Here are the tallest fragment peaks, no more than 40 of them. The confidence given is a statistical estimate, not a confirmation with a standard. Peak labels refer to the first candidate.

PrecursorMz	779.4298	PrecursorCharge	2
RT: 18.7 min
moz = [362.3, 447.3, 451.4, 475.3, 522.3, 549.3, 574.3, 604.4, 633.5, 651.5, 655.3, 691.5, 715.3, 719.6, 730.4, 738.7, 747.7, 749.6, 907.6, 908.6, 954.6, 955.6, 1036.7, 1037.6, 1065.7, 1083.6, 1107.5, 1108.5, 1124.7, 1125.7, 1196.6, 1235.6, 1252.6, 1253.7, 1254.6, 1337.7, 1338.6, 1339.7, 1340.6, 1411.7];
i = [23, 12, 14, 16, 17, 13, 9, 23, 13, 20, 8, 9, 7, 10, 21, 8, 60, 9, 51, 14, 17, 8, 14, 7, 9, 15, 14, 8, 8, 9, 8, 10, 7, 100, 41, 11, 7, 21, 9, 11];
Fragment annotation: {"b1": 362.3, "a2": 447.3, "y1": 451.4, "b2": 475.3, "y2": 522.3, "b3": 604.4, "y3-H2O": 633.5, "y3": 651.5, "b4": 691.5, "b6": 907.6, "b6 isotope": 908.6, "y6": 954.6, "y6 isotope": 955.6, "b7": 1036.7, "b7 isotope": 1037.6, "y7": 1083.6, "b8": 1107.5, "b8 isotope": 1108.5, "y8": 1196.6}
Best match: [+304.2054]-GIESTDEAK[+304.2054]
Confidence in the match: 99%
Modifications: an iTRAQ 8-plex tag on the N-terminus and an iTRAQ 8-plex tag on K9 | Elemental formula: C52[13C]14H112N16[15N]2O24 | Calculated mass: 1556.8507 Da | Mass error: -3.6 ppm | Share of listed intensity explained: 44% | Protein match: Conserved oligomeric Golgi complex subunit 4 (Cog4, A6IZ72)

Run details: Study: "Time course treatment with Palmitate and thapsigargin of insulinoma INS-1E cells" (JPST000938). Origin (species): Rattus rattus. For digestion, trypsin was used. Instrument: LTQ Orbitrap Velos; fragmentation: CID. Fragment masses are of low resolution, good to about 0.5 m/z.